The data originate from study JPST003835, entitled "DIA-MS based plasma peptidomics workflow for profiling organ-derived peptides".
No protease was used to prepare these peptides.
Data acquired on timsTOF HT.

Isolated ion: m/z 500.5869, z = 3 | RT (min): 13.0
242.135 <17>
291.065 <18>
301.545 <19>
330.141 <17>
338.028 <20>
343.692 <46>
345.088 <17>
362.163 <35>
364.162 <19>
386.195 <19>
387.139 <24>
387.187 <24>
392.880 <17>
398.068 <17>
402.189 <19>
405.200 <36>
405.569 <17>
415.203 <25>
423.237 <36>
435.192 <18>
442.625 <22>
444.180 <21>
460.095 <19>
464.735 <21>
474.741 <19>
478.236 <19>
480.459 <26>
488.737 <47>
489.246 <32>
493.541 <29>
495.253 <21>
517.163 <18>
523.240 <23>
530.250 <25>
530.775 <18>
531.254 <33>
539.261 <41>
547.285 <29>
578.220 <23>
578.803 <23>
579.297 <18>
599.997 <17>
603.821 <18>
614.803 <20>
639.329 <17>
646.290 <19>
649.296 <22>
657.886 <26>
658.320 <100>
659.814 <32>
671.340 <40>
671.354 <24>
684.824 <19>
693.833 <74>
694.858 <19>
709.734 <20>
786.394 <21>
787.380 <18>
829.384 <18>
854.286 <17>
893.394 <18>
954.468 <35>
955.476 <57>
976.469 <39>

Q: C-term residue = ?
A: Histidine [H].

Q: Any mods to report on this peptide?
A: No, nothing to report.

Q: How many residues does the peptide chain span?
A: 14 residues long.

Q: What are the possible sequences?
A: LASHHPADFTPAVH, 99%

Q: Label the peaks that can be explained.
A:
- b8++, 415.20
- y4, 423.24
- ADFT internal, 435.19
- b9++, 488.74
- b10-H2O++, 530.25
- b10++, 539.26
- y11++, 614.80
- y12++, 658.32
- y6, 671.35
- y13-H2O++, 684.82
- y13++, 693.83
- y9, 954.47
- b9, 976.47

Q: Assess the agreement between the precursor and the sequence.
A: The theoretical value, m/z 500.5845, yields a relative error of +4.8 ppm.